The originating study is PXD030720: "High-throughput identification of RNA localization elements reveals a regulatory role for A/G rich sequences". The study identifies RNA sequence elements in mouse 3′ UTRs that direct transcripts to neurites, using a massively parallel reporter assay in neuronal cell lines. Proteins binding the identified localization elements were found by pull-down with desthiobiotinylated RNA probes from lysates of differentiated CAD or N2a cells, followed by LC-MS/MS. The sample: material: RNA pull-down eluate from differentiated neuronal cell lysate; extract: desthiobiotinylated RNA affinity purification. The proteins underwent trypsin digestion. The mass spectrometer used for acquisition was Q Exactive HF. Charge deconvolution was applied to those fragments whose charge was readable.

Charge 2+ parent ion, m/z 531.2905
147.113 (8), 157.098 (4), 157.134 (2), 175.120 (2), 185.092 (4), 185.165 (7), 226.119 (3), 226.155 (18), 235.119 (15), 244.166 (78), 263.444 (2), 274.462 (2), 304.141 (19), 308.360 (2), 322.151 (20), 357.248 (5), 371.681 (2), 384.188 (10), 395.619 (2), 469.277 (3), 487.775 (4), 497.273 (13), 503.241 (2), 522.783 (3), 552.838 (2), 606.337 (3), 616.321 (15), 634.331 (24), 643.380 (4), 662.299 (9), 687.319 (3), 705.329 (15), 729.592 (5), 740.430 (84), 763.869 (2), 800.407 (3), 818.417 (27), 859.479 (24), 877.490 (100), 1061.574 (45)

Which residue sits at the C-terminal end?
K = lysine.

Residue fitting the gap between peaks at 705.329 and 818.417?
The separation is 113.088, consistent with leucine or isoleucine (L/I) at residue mass 113.084.

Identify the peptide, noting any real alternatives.
SPHPQSALPK - 99%

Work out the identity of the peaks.
y8	877.49
y7	740.43
y2	244.17
parent	1061.57
b8	818.42
y8-H2O	859.48
b3	322.15
b3-H2O	304.14
y2-H2O	226.16
b7	705.33
internal PH	235.12
internal PQSAL	497.27
internal PQSA	384.19
y1	147.11
y3	357.25
y9++	487.78
y6	643.38
a2	157.10
b2	185.09
b7-H2O	687.32
parent-NH3++	522.78
internal PQ	226.12
b8-H2O	800.41

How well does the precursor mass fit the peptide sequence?
The calculated m/z equals 531.2905; accordingly, the error equals -0.1 ppm.

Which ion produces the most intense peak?
Ion: y8. m/z: 877.490. Corresponds to the last 8 residues (HPQSALPK), charge 1+.

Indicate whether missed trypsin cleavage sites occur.
No missed sites.

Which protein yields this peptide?
Myb-binding protein 1A (Mybbp1a, Q7TPV4), residues 1303 to 1312.